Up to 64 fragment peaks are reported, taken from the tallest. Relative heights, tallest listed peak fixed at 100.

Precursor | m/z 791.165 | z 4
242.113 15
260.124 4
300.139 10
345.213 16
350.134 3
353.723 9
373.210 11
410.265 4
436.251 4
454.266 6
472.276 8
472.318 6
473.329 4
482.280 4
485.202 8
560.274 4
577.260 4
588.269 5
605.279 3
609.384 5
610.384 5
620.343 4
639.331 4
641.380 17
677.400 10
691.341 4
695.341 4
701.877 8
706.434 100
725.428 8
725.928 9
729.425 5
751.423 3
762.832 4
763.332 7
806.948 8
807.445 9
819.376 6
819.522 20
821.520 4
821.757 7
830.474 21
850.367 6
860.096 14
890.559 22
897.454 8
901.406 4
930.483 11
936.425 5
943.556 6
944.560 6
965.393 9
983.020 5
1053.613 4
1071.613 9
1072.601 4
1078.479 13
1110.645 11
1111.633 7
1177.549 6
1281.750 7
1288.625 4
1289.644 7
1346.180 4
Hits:
#1 TTGIVLDSGDGVT(-18.01)HDVPIYEGYALPHAILR - 10%
#2 TTGIVLDS(-18.01)GDGVTHDVPIYEGYALPHAILR - 10%
#3 TTGIVLD(-18.01)SGDGVTHDVPIYEGYALPHAILR - 5%
#4 TTGIVLDSGD(-18.01)GVTHDVPIYEGYALPHAILR - 5%
Precursor neutral mass: 3160.631 Da
Assignments, assuming the first: b_3-H2O 242.11 | b_3 260.12 | y_6-NH3++ 345.21 | int YEG 350.13 | y_6++ 353.72 | b_4 373.21 | y_7++ 410.27 | b_5-H2O 454.27 | b_5 472.28 | int PIYEG 560.27 | y_5 609.38 | y_11++ 620.34 | y_12++ 701.88 | y_6 706.43 | y_14++ 806.95 | y_14++ isotope 807.45 | y_7 819.52 | y_8 890.56 | b_26+++ 897.45 | y_26+++ 930.48 | y_9 1053.61 | y_10 1110.65

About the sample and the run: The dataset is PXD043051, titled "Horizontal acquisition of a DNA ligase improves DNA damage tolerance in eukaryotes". Sample source (organism): Adineta vaga. Conditions of this sample: material: whole animal soluble protein extract. The proteins were cleaved with trypsin. Instrument: timsTOF Pro.